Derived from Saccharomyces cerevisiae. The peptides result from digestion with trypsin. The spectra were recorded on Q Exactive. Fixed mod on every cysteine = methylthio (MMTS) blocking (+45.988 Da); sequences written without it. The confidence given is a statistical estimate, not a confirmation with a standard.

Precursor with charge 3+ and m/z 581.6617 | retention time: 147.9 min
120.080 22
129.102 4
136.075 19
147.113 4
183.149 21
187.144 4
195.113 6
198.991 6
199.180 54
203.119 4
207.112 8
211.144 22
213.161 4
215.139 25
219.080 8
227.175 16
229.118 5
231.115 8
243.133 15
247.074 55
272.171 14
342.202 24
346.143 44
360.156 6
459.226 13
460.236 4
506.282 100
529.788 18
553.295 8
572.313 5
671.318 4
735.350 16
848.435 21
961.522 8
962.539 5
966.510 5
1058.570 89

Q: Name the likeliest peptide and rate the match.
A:
1. ILDMVIPLINDPHPR - confident, 99%

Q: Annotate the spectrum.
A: {"272.171": "y2", "506.282": "y4", "735.350": "y6", "848.435": "y7", "961.522": "y8", "1058.570": "y9", "529.788": "y9++", "227.175": "b2", "342.202": "b3", "572.313": "b5", "199.180": "a2", "183.149": "IP-CO internal", "203.119": "MV-CO internal", "211.144": "IP internal", "213.161": "VI internal", "219.080": "DM-CO internal", "229.118": "LD internal", "231.115": "MV internal", "247.074": "DM internal", "346.143": "DMV internal", "360.156": "LDM internal", "459.226": "LDMV internal", "553.295": "PLIND internal"}